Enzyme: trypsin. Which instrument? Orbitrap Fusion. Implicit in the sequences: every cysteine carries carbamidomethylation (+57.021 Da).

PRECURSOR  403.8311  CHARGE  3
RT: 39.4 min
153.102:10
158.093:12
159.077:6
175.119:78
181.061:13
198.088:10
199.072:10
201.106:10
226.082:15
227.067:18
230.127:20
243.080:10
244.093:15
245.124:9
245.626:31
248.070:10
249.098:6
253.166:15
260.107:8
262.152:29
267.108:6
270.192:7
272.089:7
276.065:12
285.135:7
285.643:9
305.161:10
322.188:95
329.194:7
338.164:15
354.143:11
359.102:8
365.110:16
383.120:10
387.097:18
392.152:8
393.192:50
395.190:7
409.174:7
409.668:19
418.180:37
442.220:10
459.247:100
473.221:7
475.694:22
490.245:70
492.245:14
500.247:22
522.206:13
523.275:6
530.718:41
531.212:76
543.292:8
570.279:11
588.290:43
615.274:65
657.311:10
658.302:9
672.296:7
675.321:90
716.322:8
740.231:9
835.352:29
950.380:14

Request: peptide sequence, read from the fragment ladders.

Precursor neutral mass is 1208.471 Da (m/z 403.8311, charge state 3+).

For the y series, read from the C-terminus and start from water plus a proton (19.018):
y1 175.119: +156.101 = R
y2 322.188: +147.069 = F
y3 459.247: +137.059 = H
y4 588.290: +129.043 = E
y5 675.321: +87.031 = S
y6 835.352: +160.031 = C(+57.02)
y7 950.380: +115.028 = D
End of the y ladder to MH+: 259.10 = a gap that could be C(+57.02) + V, or M + Q

Partial sequence: (259.10 Da)DCSEHFR.

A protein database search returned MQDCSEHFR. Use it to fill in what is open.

259.10: MQ, 259.099 by calculation
Total: 1208.470 Da calculated, 1208.471 Da from the precursor.

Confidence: 99%
Peak identities: 459.247 (y3); 322.188 (y2); 675.321 (y5); 175.119 (y1); 531.212 (y8-NH3^2); 588.290 (y4); 530.718 (y8-H2O^2); 418.180 (y6^2); 835.352 (y6); 475.694 (y7^2); 230.127 (y3^2); 409.668 (y6-NH3^2); 338.164 (y5^2); 244.093 (internal QD); 950.380 (y7); 158.093 (y1-NH3); 276.065 (internal DC); 570.279 (y4-H2O); 354.143 (internal SEH); 305.161 (y2-NH3); 442.220 (y3-NH3); 657.311 (y5-H2O); 248.070 (internal CS); 243.080 (b2-NH3); 285.643 (y4-H2O^2); 260.107 (b2); 285.135 (internal HF); 409.174 (y6-H2O^2); 249.098 (internal EH-H2O); 267.108 (internal EH)
Likely also present: LRDDDTPMSR [z=3] - 262.152 (y2); 270.192 (b2); 393.192 (y3); 490.245 (y4); 500.247 (b4); 615.274 (b5); 716.322 (b6)